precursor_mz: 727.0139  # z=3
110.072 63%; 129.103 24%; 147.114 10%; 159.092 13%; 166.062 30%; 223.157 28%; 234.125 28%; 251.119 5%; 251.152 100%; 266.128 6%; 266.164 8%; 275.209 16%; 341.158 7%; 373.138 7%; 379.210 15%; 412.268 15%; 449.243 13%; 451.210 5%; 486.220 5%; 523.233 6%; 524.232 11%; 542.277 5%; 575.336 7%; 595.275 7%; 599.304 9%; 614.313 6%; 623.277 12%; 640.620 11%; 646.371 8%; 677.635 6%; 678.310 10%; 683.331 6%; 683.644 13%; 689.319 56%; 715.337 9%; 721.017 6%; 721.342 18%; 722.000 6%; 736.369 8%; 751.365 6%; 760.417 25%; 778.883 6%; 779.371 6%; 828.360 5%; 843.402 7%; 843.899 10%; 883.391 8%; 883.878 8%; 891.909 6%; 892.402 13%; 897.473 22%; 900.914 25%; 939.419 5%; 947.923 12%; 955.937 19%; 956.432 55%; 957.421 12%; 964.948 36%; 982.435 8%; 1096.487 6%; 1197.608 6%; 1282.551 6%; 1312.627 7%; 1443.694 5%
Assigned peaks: {"110.072": "immonium H", "129.103": "y1-H2O", "147.114": "y1", "159.092": "immonium W", "223.157": "a2", "251.152": "b2", "266.128": "HQ internal", "266.164": "HK internal", "275.209": "y2", "373.138": "QDE internal", "379.210": "b3", "412.268": "y3", "449.243": "y7++", "486.220": "QDEL internal", "542.277": "y8++", "575.336": "y4", "599.304": "y9++", "623.277": "b5", "646.371": "y5", "689.319": "y16+++", "721.017": "prec-H2O+++", "721.342": "prec-NH3+++", "736.369": "b6", "760.417": "y6", "778.883": "y12++", "843.402": "y13++", "843.899": "y13++ isotope", "891.909": "y14-H2O++", "892.402": "y14-NH3++", "897.473": "y7", "900.914": "y14++", "955.937": "y15-H2O++", "956.432": "y15-NH3++", "964.948": "y15++", "982.435": "b8", "1096.487": "b9", "1197.608": "y9", "1282.551": "b10", "1312.627": "y10"}
Sequence: LHQDELMDNWHNAYHKK
Confidence in the match: 0.99
Calculated mass: 2178.0065 Da
Intensity explained: 75%
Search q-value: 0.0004
Precursor neutral mass: 2178.020 Da
Cleavage: one end was not made by the enzyme

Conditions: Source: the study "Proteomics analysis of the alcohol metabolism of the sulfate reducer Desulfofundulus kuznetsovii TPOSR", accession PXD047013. The sample derives from Desulfofundulus sp. TPOSR. Digestion was done with trypsin. Data were collected with HCD fragmentation on Orbitrap Exploris 480.